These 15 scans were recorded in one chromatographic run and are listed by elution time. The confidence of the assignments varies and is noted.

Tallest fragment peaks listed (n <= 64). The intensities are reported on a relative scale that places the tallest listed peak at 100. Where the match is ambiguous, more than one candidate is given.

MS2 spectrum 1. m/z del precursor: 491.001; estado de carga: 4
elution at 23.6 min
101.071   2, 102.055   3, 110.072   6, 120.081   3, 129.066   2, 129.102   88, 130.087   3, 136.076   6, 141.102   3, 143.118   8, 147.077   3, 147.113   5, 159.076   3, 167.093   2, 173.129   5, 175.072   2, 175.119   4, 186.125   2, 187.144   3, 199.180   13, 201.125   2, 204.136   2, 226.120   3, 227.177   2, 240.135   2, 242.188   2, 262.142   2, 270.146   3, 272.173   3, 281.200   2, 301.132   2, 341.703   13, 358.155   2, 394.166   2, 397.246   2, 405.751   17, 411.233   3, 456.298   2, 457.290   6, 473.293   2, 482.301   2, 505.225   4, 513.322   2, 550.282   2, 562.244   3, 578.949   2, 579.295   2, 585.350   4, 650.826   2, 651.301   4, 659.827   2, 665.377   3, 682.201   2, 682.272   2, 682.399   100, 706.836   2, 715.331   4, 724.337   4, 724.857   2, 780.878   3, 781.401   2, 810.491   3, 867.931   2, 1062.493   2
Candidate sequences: not identified

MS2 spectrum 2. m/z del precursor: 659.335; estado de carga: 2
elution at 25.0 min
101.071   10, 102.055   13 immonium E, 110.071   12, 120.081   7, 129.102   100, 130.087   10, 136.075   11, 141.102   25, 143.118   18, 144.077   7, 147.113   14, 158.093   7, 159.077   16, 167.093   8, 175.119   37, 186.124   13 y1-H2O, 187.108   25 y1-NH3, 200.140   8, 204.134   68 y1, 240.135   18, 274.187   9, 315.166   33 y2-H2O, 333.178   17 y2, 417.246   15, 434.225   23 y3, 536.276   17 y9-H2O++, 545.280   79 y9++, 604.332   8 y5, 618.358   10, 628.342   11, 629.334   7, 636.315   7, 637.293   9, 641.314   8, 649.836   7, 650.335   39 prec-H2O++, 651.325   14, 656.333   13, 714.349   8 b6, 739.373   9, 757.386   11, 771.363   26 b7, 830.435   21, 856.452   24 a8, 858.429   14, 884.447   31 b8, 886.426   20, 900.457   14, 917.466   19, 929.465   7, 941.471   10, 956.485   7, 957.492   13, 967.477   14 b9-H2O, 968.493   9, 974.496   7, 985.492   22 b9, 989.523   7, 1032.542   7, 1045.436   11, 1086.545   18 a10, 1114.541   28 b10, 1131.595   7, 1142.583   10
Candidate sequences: {"LDEREAGITEK(cam)": "possible", "LDEREAGITE(cam)K": "unlikely"}

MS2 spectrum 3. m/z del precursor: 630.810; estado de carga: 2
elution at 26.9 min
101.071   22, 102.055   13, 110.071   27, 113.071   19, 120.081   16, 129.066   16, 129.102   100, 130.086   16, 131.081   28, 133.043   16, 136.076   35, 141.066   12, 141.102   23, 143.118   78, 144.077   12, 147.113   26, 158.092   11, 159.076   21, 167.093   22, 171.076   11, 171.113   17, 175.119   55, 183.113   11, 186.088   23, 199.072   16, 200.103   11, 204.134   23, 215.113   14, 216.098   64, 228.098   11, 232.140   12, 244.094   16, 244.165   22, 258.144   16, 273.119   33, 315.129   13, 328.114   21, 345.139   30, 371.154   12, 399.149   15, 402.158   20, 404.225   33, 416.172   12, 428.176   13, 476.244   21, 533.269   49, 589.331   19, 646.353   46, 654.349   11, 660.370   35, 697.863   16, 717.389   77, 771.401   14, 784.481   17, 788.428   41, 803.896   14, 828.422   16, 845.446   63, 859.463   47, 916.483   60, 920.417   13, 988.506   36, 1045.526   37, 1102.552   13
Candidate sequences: no reliable match

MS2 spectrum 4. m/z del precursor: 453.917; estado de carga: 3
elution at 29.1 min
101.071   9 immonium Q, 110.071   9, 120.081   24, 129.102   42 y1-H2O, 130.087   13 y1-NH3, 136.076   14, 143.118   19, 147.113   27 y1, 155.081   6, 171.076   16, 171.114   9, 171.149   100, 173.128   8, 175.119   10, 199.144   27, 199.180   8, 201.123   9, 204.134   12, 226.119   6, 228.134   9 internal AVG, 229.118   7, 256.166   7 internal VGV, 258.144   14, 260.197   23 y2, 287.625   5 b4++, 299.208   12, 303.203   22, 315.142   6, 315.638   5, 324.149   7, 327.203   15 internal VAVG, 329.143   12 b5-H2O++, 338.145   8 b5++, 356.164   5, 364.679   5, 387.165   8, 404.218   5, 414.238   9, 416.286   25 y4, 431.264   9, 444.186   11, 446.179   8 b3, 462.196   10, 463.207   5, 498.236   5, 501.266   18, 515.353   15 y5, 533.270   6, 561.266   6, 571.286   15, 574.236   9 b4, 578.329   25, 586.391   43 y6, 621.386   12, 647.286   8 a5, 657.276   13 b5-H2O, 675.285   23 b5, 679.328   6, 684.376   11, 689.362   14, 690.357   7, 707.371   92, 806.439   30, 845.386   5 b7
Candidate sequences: {"(carb)-DMRQTVAVGVIK": "probable"}
Bond coverage: 8 of 11
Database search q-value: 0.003
Order not shown by the fragments: D1-R3, G9-V10

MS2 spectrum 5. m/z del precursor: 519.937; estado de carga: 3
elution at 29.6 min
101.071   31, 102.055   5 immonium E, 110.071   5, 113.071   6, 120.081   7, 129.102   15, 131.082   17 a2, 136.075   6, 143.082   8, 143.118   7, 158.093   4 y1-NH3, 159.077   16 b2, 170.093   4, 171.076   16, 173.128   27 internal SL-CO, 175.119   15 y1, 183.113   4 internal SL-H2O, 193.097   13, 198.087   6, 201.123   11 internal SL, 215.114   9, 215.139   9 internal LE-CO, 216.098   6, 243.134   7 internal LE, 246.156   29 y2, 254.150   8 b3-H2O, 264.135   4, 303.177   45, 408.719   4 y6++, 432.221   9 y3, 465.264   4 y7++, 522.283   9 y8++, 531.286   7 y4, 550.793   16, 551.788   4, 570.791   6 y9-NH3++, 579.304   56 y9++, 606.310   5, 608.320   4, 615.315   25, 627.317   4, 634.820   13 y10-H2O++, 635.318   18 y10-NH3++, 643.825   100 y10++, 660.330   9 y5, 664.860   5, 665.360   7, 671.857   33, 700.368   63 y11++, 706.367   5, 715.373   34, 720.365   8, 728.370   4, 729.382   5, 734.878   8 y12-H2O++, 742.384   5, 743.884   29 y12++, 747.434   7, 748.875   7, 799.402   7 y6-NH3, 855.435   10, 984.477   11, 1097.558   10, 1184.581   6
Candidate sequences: {"ASLENNLREVE(cam)AR": "likely"}

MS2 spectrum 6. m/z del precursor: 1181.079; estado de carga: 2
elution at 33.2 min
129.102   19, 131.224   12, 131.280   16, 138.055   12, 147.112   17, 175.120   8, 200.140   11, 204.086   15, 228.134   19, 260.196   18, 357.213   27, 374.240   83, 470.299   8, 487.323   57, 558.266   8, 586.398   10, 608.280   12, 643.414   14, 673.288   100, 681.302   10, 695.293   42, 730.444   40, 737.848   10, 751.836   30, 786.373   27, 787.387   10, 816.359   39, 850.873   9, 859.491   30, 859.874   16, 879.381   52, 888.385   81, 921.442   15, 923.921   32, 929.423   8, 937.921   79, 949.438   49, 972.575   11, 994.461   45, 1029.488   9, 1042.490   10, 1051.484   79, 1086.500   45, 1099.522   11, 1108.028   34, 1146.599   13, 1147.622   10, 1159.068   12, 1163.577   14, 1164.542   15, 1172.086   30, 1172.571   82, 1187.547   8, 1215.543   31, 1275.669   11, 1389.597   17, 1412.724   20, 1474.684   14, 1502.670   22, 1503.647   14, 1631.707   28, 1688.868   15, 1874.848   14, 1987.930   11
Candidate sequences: unidentified

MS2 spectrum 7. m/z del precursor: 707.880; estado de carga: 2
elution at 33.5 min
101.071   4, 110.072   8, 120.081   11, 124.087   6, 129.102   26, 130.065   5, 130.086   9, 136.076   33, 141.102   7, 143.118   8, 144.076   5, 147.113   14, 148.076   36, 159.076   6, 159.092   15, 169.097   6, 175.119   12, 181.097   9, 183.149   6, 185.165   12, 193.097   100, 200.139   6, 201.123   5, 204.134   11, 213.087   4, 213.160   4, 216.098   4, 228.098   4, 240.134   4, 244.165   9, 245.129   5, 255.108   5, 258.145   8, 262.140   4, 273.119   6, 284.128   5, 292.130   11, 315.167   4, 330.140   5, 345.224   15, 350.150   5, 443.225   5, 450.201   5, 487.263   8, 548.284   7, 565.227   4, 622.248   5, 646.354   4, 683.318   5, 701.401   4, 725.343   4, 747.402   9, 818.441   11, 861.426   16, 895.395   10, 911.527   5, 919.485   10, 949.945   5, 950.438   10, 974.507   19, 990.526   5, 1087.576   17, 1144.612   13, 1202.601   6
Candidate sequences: no peptide assigned

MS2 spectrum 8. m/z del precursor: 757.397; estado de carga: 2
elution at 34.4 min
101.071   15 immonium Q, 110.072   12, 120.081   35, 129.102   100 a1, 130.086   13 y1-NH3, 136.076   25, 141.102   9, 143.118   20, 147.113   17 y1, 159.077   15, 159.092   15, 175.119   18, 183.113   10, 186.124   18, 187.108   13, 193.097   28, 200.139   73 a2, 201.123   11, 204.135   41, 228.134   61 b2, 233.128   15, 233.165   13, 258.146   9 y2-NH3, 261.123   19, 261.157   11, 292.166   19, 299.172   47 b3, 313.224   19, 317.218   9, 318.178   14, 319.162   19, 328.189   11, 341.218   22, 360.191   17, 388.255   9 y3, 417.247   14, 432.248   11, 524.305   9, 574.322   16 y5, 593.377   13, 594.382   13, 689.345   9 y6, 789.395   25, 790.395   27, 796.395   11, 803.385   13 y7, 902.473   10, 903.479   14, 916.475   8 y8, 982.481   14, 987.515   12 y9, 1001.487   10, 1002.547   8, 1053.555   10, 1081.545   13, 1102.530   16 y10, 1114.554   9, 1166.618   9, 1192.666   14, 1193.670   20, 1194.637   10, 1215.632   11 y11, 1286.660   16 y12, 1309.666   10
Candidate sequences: {"(cam)-VAAIDALNDGELQK": "likely"}

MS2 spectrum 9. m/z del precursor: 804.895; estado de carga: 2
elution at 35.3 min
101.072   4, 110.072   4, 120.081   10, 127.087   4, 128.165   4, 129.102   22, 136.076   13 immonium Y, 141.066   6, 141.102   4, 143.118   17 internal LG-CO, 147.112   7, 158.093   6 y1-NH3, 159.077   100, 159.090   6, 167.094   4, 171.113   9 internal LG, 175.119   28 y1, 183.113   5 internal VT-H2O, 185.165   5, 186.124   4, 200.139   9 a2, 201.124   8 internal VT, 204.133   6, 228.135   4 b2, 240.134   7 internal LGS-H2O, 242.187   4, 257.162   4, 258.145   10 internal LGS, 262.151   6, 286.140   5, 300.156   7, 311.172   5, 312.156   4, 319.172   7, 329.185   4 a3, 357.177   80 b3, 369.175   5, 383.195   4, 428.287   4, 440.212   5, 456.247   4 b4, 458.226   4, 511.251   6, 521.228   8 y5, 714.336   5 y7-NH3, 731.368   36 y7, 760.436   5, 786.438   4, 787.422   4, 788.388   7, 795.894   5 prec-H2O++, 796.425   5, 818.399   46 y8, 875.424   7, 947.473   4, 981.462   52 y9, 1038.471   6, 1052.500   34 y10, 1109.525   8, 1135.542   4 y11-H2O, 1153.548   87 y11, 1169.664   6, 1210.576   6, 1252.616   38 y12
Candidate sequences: {"(cam)-GLEVTAYSPLGSSDR": "possible", "GLE(cam)VTAYSPLGSSDR": "unlikely"}

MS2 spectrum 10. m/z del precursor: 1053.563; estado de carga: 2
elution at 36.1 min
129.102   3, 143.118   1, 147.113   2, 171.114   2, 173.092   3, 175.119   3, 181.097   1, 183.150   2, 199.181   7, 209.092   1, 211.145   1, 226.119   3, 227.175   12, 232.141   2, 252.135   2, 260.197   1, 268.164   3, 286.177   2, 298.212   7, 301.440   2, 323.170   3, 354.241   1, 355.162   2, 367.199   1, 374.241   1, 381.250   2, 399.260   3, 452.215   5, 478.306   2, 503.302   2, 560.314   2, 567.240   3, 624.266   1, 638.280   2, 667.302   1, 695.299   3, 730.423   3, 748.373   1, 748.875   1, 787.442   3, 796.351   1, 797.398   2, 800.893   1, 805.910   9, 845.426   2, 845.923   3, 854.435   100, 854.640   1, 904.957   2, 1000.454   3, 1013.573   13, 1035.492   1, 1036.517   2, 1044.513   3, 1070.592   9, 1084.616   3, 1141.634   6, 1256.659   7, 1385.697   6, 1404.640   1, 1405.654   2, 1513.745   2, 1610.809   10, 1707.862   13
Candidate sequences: no reliable match

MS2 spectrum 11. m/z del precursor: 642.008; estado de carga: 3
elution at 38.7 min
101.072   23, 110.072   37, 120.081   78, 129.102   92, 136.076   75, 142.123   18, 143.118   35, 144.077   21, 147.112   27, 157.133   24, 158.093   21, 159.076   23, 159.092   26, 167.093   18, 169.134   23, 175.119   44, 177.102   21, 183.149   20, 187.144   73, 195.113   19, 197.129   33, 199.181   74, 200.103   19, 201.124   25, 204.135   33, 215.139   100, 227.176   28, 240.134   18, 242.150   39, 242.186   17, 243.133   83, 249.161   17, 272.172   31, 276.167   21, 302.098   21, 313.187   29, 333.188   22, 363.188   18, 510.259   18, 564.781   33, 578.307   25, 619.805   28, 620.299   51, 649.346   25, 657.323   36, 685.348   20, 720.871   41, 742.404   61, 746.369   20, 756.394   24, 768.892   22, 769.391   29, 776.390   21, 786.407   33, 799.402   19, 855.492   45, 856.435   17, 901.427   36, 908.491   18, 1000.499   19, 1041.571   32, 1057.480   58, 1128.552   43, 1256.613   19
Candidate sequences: unidentified

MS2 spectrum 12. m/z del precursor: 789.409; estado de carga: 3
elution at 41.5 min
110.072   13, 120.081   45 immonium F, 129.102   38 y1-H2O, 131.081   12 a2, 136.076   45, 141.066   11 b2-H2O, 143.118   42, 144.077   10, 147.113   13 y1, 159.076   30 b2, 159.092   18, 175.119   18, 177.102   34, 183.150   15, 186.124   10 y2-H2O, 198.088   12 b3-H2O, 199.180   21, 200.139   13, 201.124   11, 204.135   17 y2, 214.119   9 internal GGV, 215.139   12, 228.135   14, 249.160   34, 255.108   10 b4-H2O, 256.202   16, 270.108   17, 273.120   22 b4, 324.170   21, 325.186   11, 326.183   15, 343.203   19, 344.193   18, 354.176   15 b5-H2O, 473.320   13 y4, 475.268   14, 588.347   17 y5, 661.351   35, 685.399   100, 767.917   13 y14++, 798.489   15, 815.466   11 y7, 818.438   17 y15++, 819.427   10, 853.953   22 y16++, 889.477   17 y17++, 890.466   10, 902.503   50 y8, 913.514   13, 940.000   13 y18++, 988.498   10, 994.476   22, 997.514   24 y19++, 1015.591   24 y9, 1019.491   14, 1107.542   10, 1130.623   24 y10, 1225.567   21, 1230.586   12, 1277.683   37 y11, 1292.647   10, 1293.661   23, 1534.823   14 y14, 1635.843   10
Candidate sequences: {"GTGGVDTAATGSIFDISNLDRLGK selected as M+1": "confident"}
Bond coverage: 17 of 23
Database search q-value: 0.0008
Order not shown by the fragments: G1-T2, G11-I13, N18-L19, R21-L22

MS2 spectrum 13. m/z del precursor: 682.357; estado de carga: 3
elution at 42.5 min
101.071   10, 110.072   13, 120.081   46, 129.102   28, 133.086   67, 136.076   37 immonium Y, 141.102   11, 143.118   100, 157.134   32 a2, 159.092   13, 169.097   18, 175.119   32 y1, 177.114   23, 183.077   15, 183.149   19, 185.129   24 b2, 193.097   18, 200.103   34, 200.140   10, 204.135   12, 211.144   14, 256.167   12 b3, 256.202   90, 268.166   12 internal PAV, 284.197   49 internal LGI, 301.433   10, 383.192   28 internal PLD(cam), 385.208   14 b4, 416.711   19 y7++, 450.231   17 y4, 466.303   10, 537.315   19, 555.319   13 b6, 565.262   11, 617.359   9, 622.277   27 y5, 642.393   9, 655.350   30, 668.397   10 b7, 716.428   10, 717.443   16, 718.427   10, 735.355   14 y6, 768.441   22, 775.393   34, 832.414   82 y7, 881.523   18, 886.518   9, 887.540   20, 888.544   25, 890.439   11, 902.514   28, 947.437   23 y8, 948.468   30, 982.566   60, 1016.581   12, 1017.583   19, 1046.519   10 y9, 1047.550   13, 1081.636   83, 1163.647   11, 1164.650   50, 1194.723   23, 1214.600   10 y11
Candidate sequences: {"AIAELGIYPAVDPLD(cam)STSR": "likely"}

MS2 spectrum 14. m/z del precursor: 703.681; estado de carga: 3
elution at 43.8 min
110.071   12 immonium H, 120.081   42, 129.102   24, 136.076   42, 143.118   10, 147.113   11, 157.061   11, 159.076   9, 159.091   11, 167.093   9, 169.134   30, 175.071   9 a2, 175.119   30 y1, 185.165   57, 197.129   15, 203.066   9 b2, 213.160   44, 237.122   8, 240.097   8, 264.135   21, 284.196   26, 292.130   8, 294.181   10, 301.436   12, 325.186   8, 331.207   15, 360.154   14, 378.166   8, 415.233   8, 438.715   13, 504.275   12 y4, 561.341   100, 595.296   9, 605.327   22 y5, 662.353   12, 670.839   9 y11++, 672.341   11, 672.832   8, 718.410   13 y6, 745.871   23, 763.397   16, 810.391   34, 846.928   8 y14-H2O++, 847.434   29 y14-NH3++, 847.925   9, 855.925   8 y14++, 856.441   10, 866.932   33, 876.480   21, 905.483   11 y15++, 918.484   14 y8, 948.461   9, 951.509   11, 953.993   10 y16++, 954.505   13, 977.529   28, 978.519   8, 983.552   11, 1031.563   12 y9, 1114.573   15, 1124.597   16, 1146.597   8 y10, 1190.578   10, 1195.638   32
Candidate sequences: {"SDPVQELH(cam)DLAEITTLDR": "unlikely"}

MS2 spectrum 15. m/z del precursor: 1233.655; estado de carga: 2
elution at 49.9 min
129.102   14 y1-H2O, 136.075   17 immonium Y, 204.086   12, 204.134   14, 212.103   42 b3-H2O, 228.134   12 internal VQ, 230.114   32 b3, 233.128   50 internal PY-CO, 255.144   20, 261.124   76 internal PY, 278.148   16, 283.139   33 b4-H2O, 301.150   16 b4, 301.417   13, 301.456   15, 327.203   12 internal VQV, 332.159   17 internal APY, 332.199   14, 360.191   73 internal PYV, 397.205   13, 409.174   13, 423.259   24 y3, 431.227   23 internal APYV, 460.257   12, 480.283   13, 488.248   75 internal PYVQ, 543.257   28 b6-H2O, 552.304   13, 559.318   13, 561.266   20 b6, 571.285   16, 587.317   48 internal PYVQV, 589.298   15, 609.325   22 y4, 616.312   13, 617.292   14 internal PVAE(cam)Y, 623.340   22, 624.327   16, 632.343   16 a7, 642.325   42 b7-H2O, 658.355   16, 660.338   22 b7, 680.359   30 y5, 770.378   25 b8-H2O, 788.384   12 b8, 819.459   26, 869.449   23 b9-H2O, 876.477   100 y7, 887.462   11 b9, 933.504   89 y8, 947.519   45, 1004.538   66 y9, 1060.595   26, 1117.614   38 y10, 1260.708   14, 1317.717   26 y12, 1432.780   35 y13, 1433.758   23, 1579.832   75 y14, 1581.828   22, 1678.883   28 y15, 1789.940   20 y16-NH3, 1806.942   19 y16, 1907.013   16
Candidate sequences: {"AGTAPYVQVFDSLLAGPVAE(cam)YLK": "possible", "AGTAPYVQVFD(cam)SLLAGPVAEYLK": "unlikely"}

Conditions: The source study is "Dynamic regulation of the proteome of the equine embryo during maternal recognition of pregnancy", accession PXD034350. Species: Equus caballus. Conditions of this sample: material: embryo (conceptus). The proteins underwent trypsin digestion. For these measurements the instrument was Q Exactive HF and fragmentation was done by HCD.